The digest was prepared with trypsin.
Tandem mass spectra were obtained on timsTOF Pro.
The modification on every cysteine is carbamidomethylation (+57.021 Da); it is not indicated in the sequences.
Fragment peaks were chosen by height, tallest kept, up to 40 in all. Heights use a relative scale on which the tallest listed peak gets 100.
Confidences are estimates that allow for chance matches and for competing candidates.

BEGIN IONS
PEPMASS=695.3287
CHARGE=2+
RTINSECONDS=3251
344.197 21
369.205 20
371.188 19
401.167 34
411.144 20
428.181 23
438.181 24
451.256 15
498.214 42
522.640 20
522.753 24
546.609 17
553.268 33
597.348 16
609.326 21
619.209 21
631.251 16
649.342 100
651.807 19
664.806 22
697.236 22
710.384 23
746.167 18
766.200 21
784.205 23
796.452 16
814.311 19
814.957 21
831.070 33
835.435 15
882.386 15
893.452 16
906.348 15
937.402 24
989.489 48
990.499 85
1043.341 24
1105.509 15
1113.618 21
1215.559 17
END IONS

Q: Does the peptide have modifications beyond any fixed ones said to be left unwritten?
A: None to report.

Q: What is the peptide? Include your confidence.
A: SPTDPGWPVFMR
How sure: 99%
Next best: -

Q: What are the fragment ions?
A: y5 at 649.34; y6 at 835.44; y8 at 989.49; y11++ at 651.81; b4 at 401.17; b5 at 498.21; b11 at 1215.56

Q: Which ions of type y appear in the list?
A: y5, y6, y8 and y11.

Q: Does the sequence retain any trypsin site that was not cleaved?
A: None.